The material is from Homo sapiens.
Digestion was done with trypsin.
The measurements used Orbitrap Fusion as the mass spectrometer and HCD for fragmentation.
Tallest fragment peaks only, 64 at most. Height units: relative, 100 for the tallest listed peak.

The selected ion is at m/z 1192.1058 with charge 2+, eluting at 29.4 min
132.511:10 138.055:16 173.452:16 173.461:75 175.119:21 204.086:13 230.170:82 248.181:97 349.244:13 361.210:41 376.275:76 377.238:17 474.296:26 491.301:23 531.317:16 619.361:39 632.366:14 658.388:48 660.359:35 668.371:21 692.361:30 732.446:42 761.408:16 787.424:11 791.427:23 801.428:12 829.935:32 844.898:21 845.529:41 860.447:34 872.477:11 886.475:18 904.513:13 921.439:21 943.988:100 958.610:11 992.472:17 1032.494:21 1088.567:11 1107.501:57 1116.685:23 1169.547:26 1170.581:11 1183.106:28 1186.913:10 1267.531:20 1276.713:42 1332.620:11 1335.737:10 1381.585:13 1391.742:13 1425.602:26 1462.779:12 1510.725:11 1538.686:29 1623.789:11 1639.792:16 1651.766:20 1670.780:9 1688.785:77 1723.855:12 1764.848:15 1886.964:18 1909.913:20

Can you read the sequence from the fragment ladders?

For precursor m/z 1192.1058 and charge 2+: neutral mass 2382.197 Da.

y ladder (C-terminus first), start = water + proton (19.018):
y1 376.275: +357.257 = K(+229.16)
y2 491.301: +115.026 = D
y3 619.361: +128.060 = Q
y4 732.446: +113.085 = L/I
y5 845.529: +113.083 = L/I
y6 958.610: +113.081 = L/I
y8 1116.685: +158.075 = possibly A + S, or G + T
y9 1276.713: +160.028 = C(+57.02)
y10 1391.742: +115.029 = D
y11 1462.779: +71.037 = A
y13 1723.855: +261.076 = possibly C(+57.02) + T, or M(+15.99) + N
y15 1909.913: +186.058 = possibly A + D, or E + G
From the last y ion up to MH+: 473.29 = possibly F + P, or L/I + M, after taking off the terminal +229.16

From the N-terminus, the b series, with one proton (1.007) as its origin:
b1 361.210: +360.203 = M with the terminal +229.16
b2 474.296: +113.086 = L/I
b3 531.317: +57.021 = G
b4 660.359: +129.042 = E
b5 761.408: +101.049 = T
b6 921.439: +160.031 = C(+57.02)
b7 992.472: +71.033 = A
b8 1107.501: +115.029 = D
b9 1267.531: +160.030 = C(+57.02)
b11 1425.602: +158.071 = possibly A + S, or G + T
b12 1538.686: +113.084 = L/I
b13 1651.766: +113.080 = L/I
b14 1764.848: +113.082 = L/I
From the final b ion to the full peptide (MH+, water subtracted): 600.35 = a gap (residues unknown)

From these steps alone: (+229.16)-MLGETC(+57.02)ADC(+57.02)[158.071 Da]LLLQDK(+229.16). Each L may be isoleucine.

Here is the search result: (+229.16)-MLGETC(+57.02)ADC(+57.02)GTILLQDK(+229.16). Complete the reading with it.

- GT: calculated 158.069, observed 158.071
The whole peptide comes to 2382.200 Da, against 2382.197 measured.

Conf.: 99%
Fragment annotation: 230.170 intact tag, 361.210 b1, 376.275 y1, 474.296 b2, 491.301 y2, 531.317 b3, 619.361 y3, 632.366 a4, 660.359 b4, 732.446 y4, 761.408 b5, 845.529 y5, 921.439 b6, 958.610 y6, 992.472 b7, 1107.501 b8, 1116.685 y8, 1183.106 prec-H2O^2, 1267.531 b9, 1276.713 y9, 1391.742 y10, 1425.602 b11, 1462.779 y11, 1538.686 b12, 1651.766 b13, 1723.855 y13, 1764.848 b14, 1909.913 y15